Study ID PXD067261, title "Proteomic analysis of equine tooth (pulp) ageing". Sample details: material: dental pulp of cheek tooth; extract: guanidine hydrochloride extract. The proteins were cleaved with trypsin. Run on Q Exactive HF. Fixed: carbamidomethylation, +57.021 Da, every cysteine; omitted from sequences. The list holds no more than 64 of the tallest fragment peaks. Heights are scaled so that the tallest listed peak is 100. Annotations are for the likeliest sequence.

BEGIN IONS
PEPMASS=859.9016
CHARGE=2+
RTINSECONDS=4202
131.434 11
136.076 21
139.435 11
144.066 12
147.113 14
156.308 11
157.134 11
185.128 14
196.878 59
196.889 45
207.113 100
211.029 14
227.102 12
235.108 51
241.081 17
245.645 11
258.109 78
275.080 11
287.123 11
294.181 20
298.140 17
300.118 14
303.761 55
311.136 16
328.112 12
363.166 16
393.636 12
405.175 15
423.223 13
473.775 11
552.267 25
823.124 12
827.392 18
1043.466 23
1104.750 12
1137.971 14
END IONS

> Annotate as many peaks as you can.
147.11 [y1 +K]; 294.18 [y2 +F]; 423.22 [y3 +E]; 552.27 [y4 +E]; 827.39 [y6 +FQ]; 1043.47 [y8 +SE]; 235.11 [b2 +SF]; 363.17 [b3 +Q]; 207.11 [a2]; 405.18 [int. FQE]

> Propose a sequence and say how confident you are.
{"SFQEALSEFQEEFK": "confident"}

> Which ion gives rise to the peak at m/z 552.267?
The peak at m/z 552.267 is y4: the last 4 residues (EEFK), charge 1+.

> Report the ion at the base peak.
m/z 207.113 corresponds to a2, i.e. the first 2 residues (SF), charge 1+, minus CO.

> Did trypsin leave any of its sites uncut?
No missed sites.

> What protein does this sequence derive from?
Tetraspanin (TSPAN8, H9H043), residues 137 to 150.